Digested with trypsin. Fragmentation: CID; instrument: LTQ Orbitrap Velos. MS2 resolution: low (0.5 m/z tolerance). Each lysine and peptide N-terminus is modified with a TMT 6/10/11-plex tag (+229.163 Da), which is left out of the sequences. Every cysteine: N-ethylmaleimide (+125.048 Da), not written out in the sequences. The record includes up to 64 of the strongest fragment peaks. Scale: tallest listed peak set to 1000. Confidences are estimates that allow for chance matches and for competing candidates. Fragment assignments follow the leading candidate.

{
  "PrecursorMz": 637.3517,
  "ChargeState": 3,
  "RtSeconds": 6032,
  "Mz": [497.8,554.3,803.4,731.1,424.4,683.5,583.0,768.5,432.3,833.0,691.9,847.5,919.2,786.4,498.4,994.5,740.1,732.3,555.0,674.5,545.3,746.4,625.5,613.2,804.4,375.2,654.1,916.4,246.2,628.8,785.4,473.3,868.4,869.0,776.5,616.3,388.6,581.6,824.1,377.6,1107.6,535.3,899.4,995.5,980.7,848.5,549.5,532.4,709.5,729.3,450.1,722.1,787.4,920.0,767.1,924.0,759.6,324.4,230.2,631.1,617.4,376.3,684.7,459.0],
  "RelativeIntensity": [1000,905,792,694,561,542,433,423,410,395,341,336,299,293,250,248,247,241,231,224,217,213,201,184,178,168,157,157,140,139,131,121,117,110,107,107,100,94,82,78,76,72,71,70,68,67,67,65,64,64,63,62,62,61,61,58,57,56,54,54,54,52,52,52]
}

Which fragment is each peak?
497.8 -> b7++, 554.3 -> b8++, 803.4 -> y8, 731.1 -> b12-H2O++, 424.4 -> b6++, 683.5 -> b11++, 583.0 -> b9++, 768.5 -> b13++, 432.3 -> y4, 833.0 -> b14++, 847.5 -> b6, 786.4 -> y8-NH3, 994.5 -> b7, 740.1 -> b12++, 674.5 -> b11-H2O++, 545.3 -> y5, 746.4 -> y7, 804.4 -> y8 isotope, 375.2 -> y3, 916.4 -> y9, 246.2 -> y2, 785.4 -> y8-H2O, 868.4 -> b15++, 776.5 -> b5, 824.1 -> b14-H2O++, 1107.6 -> b8, 535.3 -> b3, 995.5 -> b7 isotope, 848.5 -> b6 isotope, 532.4 -> y10++, 729.3 -> y7-NH3, 787.4 -> y8-NH3 isotope, 376.3 -> y3 isotope, 459.0 -> y9++

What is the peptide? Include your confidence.
SAFLQAFLGNSLGEAR
ID confidence: confident

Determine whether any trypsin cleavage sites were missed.
It has none.

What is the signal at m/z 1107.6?
You are looking at b8 at m/z 1107.6, which corresponds to the first 8 residues (SAFLQAFL), charge 1+.

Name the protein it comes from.
Mitochondrial Rho GTPase 2 (Rhot2, Q8JZN7), residues 431 to 446; it is shared, with other genes numbering 1.